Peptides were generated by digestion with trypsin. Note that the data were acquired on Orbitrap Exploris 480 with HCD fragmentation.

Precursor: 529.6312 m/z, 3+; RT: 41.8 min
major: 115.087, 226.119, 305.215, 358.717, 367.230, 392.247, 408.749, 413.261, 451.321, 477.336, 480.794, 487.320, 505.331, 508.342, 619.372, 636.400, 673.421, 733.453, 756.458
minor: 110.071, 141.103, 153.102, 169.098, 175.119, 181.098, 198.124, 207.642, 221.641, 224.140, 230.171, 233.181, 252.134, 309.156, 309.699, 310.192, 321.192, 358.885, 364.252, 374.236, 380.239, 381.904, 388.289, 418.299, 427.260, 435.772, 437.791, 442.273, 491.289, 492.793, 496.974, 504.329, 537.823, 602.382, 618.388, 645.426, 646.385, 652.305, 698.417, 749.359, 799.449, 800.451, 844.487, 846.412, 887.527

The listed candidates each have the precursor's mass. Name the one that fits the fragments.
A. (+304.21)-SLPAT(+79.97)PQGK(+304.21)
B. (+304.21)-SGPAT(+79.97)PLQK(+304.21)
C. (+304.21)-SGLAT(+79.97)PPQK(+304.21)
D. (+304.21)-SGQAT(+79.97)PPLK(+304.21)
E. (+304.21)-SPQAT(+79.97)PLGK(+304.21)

Pick A, (+304.21)-SLPAT(+79.97)PQGK(+304.21). Series b and y, matched ions: 9 for A, 2 for B, 2 for C, 2 for D and 3 for E.

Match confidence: very strong, 99%
Identified fragments: 451.32: y1 +K(+304.21) | 508.34: y2 +G | 636.40: y3 +Q | 733.45: y4 +P | 367.23: y4(2+) | 392.25: b1 +(+304.21)-S | 505.33: b2 +L | 602.38: b3 +P | 673.42: b4 +A | 618.39: y3-H2O | 619.37: y3-NH3 | 310.19: y3-NH3(2+) | 358.72: y4-NH3(2+) | 408.75: y5-H3PO4(2+) | 887.53: y6-H3PO4 | 492.79: y7-H3PO4(2+) | 487.32: b2-H2O | 756.46: b5-H3PO4 | 364.25: a1 | 477.34: a2 | 645.43: a4 | 496.97: p-H3PO4(3+) | 141.10: int PA-CO | 169.10: int PA | 198.12: int PQ-CO | 226.12: int PQ | 305.22: tag ion